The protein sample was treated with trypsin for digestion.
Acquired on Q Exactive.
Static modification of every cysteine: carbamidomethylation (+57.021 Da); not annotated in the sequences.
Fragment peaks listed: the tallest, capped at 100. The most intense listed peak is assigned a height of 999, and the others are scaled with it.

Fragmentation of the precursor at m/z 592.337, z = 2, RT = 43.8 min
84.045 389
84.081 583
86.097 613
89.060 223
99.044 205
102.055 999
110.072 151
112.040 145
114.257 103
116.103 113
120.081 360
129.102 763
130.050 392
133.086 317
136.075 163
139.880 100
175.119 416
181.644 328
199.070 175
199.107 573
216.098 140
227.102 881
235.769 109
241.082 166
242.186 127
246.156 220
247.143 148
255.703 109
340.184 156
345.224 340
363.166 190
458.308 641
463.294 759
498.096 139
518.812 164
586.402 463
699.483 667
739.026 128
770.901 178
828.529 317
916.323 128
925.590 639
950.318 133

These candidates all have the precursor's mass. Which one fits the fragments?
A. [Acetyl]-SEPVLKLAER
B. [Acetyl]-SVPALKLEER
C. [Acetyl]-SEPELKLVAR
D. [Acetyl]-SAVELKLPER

C - [Acetyl]-SEPELKLVAR. The b and y ion matches total 5 for A, 2 for B, 9 for C and 2 for D.

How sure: 0.99
Ions assigned: 102.055 -> a1, 227.102 -> internal-EP, 463.294 -> y8²⁺, 699.483 -> y6, 458.308 -> y4, 86.097 -> Imm-L/I, 84.081 -> Imm-K-NH3, 199.107 -> internal-EP-CO, 586.402 -> y5, 175.119 -> y1, 130.050 -> b1, 84.045 -> Imm-E-H2O, 345.224 -> y3, 828.529 -> y7, 246.156 -> y2, 241.082 -> b2-H2O, 518.812 -> y9-H2O²⁺, 340.184 -> internal-PEL, 242.186 -> internal-LK